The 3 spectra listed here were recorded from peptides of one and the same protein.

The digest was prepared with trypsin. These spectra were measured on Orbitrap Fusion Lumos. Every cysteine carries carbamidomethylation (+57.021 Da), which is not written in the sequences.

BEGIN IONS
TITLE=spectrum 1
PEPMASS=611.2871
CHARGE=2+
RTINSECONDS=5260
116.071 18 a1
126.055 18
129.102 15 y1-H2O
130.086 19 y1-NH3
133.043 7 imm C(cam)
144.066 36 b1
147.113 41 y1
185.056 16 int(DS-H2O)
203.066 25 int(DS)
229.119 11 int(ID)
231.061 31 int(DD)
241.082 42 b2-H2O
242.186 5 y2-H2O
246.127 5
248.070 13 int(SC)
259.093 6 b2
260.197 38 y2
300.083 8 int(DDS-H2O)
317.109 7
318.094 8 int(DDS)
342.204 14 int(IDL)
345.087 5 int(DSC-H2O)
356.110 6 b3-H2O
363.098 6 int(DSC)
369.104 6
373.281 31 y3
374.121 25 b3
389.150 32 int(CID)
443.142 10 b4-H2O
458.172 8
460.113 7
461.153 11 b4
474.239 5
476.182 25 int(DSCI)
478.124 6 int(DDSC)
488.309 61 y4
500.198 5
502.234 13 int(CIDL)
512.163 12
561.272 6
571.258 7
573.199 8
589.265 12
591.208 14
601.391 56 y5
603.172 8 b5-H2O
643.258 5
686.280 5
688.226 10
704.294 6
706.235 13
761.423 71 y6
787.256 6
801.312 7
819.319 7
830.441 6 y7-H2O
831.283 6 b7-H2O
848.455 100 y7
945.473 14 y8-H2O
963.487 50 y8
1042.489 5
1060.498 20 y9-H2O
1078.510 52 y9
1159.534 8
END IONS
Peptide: [Acetyl]-TDDSCIDLLK
P(correct): 99%

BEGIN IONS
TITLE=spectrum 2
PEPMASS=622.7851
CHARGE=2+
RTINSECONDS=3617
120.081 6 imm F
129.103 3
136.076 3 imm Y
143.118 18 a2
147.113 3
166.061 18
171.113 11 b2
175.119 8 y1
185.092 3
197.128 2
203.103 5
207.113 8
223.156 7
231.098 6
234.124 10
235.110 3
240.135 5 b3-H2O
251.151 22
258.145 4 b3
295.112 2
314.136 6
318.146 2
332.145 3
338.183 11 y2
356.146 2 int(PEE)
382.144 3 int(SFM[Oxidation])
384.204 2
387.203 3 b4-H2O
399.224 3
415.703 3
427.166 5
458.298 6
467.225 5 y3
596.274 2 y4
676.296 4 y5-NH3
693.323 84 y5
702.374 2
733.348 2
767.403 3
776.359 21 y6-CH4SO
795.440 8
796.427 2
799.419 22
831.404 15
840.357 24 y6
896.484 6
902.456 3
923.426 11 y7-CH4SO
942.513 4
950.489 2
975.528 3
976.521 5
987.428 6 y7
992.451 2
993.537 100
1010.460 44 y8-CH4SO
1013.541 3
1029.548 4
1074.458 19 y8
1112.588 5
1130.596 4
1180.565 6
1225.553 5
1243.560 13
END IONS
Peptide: AVSFM[Oxidation]PEEYR
P(correct): 99%
Apparently also in the isolation window: IHPTSIISGYR, charge 2, m/z 622.34; its peaks: b2 251.151, y7 795.440, y8 896.484, y9 993.537, y10 1130.596

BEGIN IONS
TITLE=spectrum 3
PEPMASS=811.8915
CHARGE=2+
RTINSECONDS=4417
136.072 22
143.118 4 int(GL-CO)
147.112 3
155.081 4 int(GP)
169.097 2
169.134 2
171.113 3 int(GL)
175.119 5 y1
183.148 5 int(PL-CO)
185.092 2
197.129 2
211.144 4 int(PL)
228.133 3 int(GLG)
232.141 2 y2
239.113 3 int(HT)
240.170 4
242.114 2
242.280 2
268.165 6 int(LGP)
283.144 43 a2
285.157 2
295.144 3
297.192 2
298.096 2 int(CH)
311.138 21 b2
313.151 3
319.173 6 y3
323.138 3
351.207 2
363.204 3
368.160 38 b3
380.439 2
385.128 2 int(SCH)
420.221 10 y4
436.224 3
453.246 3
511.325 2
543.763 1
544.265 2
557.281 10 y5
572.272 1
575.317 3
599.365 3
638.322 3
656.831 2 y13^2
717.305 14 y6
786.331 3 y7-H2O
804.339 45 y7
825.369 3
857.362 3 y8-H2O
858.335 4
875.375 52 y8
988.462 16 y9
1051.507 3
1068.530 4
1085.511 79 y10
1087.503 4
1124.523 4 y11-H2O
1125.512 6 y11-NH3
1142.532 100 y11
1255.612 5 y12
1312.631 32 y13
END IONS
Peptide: YFGLGPLASCHTSGR
P(correct): 99%

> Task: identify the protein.
Uncharacterized protein (g.14412, A0A1B6EI83, Cuerna arida).

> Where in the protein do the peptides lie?
TDDSCIDLLK (2-11), AVSFMPEEYR (21-30), YFGLGPLASCHTSGR (74-88).

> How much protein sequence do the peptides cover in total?
The peptides cover 35 of the 99 residues, i.e. 35%.